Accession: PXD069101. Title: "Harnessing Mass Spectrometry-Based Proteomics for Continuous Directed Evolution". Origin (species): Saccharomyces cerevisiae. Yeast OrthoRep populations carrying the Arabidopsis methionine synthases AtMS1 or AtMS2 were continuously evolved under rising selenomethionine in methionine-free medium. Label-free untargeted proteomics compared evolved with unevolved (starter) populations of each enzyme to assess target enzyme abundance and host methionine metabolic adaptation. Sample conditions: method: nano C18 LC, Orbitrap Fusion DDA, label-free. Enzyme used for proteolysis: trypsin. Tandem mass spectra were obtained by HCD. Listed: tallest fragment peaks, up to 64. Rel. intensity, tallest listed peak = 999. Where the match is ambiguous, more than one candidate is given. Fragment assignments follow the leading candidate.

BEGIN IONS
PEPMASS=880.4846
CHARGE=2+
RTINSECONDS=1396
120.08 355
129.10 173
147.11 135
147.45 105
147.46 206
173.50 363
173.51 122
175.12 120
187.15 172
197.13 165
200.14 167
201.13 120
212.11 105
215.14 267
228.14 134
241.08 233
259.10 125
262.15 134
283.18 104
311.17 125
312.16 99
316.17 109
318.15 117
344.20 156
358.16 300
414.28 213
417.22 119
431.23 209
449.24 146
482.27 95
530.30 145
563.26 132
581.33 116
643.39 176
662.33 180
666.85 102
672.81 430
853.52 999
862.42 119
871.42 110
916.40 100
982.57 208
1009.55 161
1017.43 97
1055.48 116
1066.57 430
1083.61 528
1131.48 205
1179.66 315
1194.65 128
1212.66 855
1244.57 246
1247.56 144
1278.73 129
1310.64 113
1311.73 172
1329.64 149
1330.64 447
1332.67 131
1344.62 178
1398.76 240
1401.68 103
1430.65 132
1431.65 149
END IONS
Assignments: 147.11 y1; 414.28 y4; 643.39 y7; 853.52 y9; 982.57 y10; 1083.61 y11; 1212.66 y12; 1311.73 y13; 1398.76 y14; 215.14 b2; 449.24 b4; 129.10 y1-H2O; 1194.65 y12-H2O; 197.13 b2-H2O; 344.20 b3-H2O; 431.23 b4-H2O; 530.30 b5-H2O; 187.15 a2; 120.08 immonium F
Potential peptides: {"ITFSVETEPLGTAGPLK": "firm"}
PTMs: none | Calculated monoisotopic mass: 1758.9404 Da | Intensity explained: 42% | Bond coverage: 10 of 16 | From protein: Mannose-1-phosphate guanyltransferase (PSA1, P41940) | Protein's organism: Saccharomyces cerevisiae | Observed mass: 1758.955 Da | Specificity: one end was not made by the enzyme